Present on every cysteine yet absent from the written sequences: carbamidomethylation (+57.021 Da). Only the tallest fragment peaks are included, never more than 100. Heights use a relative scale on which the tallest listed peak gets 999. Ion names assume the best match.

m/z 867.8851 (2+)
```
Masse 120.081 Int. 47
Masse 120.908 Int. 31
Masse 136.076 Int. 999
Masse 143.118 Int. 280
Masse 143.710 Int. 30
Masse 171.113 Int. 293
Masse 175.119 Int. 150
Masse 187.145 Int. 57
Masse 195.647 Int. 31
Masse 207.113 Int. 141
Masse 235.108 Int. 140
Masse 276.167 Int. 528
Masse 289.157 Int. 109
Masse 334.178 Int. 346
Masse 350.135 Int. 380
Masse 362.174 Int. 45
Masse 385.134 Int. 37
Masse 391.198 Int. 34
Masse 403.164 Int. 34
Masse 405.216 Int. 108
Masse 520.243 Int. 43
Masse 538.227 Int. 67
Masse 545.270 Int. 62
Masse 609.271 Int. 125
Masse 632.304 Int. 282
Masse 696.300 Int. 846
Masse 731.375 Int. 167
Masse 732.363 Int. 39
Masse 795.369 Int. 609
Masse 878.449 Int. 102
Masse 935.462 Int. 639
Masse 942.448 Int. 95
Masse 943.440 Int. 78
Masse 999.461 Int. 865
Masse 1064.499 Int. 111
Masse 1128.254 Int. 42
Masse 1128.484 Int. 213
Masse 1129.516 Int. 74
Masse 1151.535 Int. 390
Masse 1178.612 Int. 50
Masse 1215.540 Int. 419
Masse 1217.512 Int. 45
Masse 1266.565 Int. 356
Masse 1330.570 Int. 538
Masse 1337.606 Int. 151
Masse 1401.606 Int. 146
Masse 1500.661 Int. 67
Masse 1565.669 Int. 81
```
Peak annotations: 175.12 is y1+ +R, 276.17 is y2+ +T, 391.20 is y3+ +D, 538.23 is y4+ +M[Oxidation], 609.27 is y5+ +A, 696.30 is y6+ +S, 795.37 is y7+ +V, 942.45 is y8+ +F, 999.46 is y9+ +G, 1215.54 is y11+ +SE, 1330.57 is y12+ +D, 1401.61 is y13+ +A, 171.11 is b2+ +AV, 334.18 is b3+ +Y, 405.22 is b4+ +A, 520.24 is b5+ +D, 545.27 is y5-CH4SO+, 632.30 is y6-CH4SO+, 731.38 is y7-CH4SO+, 935.46 is y9-CH4SO+, 1151.54 is y11-CH4SO+, 1266.57 is y12-CH4SO+, 1337.61 is y13-CH4SO+, 1500.66 is y14-CH4SO+, 143.12 is a2+, 207.11 is int(YA-CO), 235.11 is int(YA), 350.14 is int(YAD), 120.08 is imm(F), 136.08 is imm(Y)
Proposed sequence: AVYADSEGFVSAM[Oxidation]DTR
Confidence: 0.99
Modified residues: oxidation on M13; Monoisotopic mass: 1733.7567 Da; Mass error: -0.6 ppm; Matched intensity: 89%; Backbone bonds with an ion: 13 of 15; Observed mass: 1733.756 Da; Order taken from the database: A1-V2, S6-E7

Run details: organism=Enterobacter cloacae. The sample: strain: ATCC 23355; material: cell lysate; extract: streptavidin enrichment of click-labelled proteins. The peptides result from digestion with trypsin. Acquisition was done on Q Exactive Plus. Multiply charged fragments may be listed at their singly charged m/z, since the data were charge-deconvoluted.